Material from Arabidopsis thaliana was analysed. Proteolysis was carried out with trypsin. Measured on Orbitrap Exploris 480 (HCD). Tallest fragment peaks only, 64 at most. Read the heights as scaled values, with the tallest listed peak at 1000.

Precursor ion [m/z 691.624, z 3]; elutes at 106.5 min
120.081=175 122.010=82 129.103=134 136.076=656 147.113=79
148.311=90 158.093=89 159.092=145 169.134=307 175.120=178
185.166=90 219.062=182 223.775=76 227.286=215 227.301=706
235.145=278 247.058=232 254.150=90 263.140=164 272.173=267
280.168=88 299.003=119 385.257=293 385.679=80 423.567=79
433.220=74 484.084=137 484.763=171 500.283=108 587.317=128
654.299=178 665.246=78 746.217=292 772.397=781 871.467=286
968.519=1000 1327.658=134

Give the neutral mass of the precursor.
It is 2071.850 Da, since (m/z − 1.00728) × 3 gives that value.

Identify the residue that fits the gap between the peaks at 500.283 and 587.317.
Observed 87.034, residue mass 87.032, matched to serine (S).

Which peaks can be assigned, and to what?
175.12  y1
272.17  y2
385.26  y3
500.28  y4
587.32  y5
772.40  y7
871.47  y8
968.52  y9
484.76  y9++
1327.66  y12
263.14  b2
746.22  b6
158.09  y1-NH3
235.15  a2
219.06  int PC[+45.9877]-CO
247.06  int PC[+45.9877]
254.15  int PVG
299.00  int C[+45.9877]C[+45.9877]
484.08  int C[+45.9877]C[+45.9877]GQ
136.08  imm. Y

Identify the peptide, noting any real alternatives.
VYC[+45.9877]C[+45.9877]GQPC[+45.9877]LPVGQSDLPR, 85%; alternatively VYC[+45.9877]C[+45.9877]GQPC[+45.9877]LPVGQSDIPR, 15%
Leucine and isoleucine cannot be told apart here.

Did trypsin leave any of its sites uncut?
There are none.